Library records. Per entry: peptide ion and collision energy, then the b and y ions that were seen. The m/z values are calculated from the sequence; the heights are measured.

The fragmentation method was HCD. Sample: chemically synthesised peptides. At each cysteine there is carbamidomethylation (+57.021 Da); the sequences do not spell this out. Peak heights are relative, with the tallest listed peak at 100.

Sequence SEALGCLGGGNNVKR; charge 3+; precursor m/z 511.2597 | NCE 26
175.119;4 y1
217.082;45 b2
288.119;36 b3
303.214;2 y2
372.709;3 y7^2
401.220;13 y8^2
457.762;13 y9^2
537.777;14 y10^2
566.288;93 y11^2
622.830;45 y12^2
658.349;100 y13^2
687.390;2 y6
722.870;2 y14^2
744.411;6 y7
801.433;22 y8
914.517;7 y9
1131.569;2 y11

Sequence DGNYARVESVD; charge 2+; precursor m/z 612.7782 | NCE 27
134.045;29 y1
173.056;12 b2
233.113;41 y2
287.099;50 b3
320.145;14 y3
339.154;2 b6^2
388.688;1 b7^2
449.188;5 y4
450.162;14 b4
453.209;11 b8^2
496.725;34 b9^2
521.199;4 b5
526.754;2 y9^2
546.259;4 b10^2
548.256;3 y5
677.300;15 b6
704.357;18 y6
775.394;55 y7
776.369;27 b7
905.411;60 b8
938.458;32 y8
992.443;100 b9
1052.501;4 y9
1091.512;17 b10

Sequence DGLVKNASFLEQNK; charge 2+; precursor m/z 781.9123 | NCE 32
147.113;10 y1
173.056;4 b2
261.156;30 y2
286.140;100 b3
385.208;17 b4
389.214;16 y3
513.303;2 b5
518.257;20 y4
589.812;28 y10^2
627.346;11 b6
631.341;16 y5
639.346;15 y11^2
695.888;3 y12^2
698.383;8 b7
724.399;18 y13^2
778.409;12 y6
785.415;5 b8
865.441;23 y7
932.484;11 b9
936.479;25 y8
1045.568;5 b10
1050.521;57 y9
1174.610;6 b11
1178.616;39 y10
1277.685;8 y11
1302.669;3 b12

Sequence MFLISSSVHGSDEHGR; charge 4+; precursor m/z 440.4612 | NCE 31
175.119;7 y1
232.140;6 y2
249.625;2 y4^2
279.116;20 b2
298.799;4 y8^3
369.199;11 y3
379.165;5 y7^2
389.843;2 y11^3
392.200;7 b3
418.853;4 y12^3
447.694;52 y8^2
497.228;9 y9^2
498.242;19 y4
540.745;12 y10^2
584.260;23 y11^2
613.269;5 y5
627.777;100 y12^2
684.319;35 y13^2
700.301;7 y6
740.861;5 y14^2
757.322;54 y7
894.381;30 y8
993.450;1 y9

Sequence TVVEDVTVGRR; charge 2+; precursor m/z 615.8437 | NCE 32
175.119;59 y1
201.123;76 b2
300.192;17 b3
331.220;4 y2
344.217;100 y6^2
388.242;8 y3
401.730;28 y7^2
429.234;3 b4
466.251;11 y8^2
487.310;7 y4
515.786;65 y9^2
544.261;15 b5
565.320;13 y10^2
588.358;19 y5
643.330;4 b6
687.426;23 y6
802.453;18 y7
931.496;22 y8
1030.564;28 y9
1056.568;15 b10

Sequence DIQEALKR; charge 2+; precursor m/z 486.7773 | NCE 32
175.119;29 y1
229.118;17 b2
303.214;9 y2
357.177;8 b3
372.722;12 y6^2
416.298;11 y3
429.264;9 y7^2
616.378;73 y5
744.436;100 y6

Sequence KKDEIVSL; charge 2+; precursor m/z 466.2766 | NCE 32
132.102;44 y1
219.134;100 y2
257.197;9 b2
307.679;3 b5^2
318.202;2 y3
357.213;3 b6^2
372.224;4 b3
400.729;4 b7^2
501.267;10 b4
614.351;34 b5
713.419;43 b6
800.451;14 b7

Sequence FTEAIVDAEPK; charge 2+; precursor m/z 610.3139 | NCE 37
147.113;8 y1
244.166;100 y2
249.123;20 b2
373.208;4 y3
378.166;7 b3
444.245;20 y4
449.203;7 b4
559.272;18 y5
658.341;26 y6
771.425;11 y7
842.462;14 y8
971.504;9 y9
1072.552;3 y10